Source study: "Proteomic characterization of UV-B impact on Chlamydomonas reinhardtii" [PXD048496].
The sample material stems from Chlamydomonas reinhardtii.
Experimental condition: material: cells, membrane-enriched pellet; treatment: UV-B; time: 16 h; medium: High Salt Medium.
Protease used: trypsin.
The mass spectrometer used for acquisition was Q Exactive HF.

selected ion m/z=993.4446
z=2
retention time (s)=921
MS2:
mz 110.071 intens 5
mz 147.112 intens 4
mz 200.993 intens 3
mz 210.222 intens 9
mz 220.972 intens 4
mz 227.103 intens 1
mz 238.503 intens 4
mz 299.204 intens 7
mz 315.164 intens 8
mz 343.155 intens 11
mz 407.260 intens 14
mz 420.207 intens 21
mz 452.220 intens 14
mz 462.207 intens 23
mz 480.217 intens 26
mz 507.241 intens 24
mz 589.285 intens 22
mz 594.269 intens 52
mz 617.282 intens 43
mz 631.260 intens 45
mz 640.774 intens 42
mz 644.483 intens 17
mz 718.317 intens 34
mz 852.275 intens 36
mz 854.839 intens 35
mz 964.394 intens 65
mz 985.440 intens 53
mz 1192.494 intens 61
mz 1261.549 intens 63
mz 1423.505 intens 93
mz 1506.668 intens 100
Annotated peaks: y1 at 147.112, y4 at 420.207, y5 at 507.241, y6 at 594.269, y14 at 1506.668, b3 at 343.155, b4 at 480.217, b5 at 617.282, b6 at 718.317, b8 at 964.394, b10 at 1192.494, b4-18 at 462.207, b11-18 at 1261.549, b11-18^2 at 631.260, a3 at 315.164, a4 at 452.220, a5 at 589.285, imm(H) at 110.071
Leading candidate: (ac)-AQTHHTMDVESLSSSEGK [almost certain]
Modified residues: acetylation on the N-terminus; Chemical formula: C80H128N24O33S; Matched intensity: 66%; Cleavages seen: 10 of 17; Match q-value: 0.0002; Order not fixed by the main ion series: A1-T3, M7-D8, V9-E10, S11-L12, S15-G17